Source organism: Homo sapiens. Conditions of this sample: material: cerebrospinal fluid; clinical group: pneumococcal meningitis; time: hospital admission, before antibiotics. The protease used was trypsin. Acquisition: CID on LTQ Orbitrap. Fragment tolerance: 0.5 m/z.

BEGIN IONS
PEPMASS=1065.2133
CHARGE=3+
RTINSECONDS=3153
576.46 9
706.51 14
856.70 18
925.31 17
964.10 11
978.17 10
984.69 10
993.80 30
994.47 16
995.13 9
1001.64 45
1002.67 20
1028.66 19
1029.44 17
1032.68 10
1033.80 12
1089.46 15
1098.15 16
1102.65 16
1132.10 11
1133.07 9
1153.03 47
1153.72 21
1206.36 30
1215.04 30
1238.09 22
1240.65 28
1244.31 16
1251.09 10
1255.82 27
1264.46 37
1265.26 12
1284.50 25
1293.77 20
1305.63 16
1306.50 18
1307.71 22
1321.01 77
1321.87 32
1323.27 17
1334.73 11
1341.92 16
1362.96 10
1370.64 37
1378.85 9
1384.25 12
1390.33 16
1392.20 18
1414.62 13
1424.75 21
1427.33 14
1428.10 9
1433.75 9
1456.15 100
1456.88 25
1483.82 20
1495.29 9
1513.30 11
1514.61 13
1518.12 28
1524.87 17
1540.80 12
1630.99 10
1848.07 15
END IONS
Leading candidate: no reliable match